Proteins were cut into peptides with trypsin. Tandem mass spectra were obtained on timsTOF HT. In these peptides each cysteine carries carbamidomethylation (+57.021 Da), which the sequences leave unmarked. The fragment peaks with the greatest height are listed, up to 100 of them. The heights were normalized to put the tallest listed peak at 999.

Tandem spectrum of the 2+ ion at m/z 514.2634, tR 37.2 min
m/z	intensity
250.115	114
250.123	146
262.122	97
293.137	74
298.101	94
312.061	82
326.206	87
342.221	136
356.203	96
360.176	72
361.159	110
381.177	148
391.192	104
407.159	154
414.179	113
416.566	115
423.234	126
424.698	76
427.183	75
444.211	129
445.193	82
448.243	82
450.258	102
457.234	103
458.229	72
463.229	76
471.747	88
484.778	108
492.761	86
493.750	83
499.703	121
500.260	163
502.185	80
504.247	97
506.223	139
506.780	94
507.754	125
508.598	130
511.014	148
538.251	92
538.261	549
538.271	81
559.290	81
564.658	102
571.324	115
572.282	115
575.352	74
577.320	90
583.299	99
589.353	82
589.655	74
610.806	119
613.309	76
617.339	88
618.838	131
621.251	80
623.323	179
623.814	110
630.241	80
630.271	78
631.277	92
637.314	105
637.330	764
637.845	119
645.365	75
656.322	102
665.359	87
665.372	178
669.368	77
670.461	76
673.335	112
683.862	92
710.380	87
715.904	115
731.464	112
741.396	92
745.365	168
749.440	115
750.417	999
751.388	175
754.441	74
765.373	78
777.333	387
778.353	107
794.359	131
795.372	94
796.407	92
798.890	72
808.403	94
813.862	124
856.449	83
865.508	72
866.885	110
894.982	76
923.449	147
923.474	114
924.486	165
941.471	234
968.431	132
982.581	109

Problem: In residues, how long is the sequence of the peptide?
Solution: 8 residues long.

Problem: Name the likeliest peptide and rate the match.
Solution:
#1 NYLVFSER (prob. 95%)

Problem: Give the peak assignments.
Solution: {"250.12": "a2", "391.19": "b3", "448.24": "y7-H2O^2", "457.23": "y7^2", "538.26": "y4", "637.33": "b5", "750.42": "y6"}